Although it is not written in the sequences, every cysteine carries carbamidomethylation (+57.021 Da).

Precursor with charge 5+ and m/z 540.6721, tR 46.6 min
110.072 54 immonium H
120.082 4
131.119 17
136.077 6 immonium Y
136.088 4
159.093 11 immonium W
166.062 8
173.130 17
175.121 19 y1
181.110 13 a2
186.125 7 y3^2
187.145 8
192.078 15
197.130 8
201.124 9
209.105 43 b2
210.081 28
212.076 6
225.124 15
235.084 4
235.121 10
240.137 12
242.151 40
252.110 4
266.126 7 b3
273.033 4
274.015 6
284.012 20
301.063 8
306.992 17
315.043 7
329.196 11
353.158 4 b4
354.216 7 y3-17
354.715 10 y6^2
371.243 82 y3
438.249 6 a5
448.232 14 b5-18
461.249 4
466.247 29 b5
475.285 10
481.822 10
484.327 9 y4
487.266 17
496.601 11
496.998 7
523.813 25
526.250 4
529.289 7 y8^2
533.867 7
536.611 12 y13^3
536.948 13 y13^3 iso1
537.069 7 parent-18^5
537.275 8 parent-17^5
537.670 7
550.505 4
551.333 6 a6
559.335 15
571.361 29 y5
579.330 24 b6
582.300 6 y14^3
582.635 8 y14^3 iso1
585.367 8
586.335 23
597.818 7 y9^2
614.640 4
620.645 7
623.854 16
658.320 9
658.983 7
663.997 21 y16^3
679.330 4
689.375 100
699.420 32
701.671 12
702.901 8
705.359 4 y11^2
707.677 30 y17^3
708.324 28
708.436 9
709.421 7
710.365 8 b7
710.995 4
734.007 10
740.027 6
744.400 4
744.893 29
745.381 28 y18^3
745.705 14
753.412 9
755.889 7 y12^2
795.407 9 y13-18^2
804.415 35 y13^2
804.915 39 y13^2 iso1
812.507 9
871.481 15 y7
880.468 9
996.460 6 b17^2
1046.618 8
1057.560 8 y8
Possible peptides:
- AHGSLLMMNHPTNTHWYHSLPVR, near certain, 99%
PTMs: none; Cleavages seen: 18 of 22; Source protein: DNA oxidative demethylase ALKBH2 (ALKBH2, Q6NS38); Location: 219-241; Residues whose order the peaks leave open: A1-H2, M8-N9, N13-T14, P21-V22

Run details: Sample origin: Homo sapiens. Frag. method: HCD.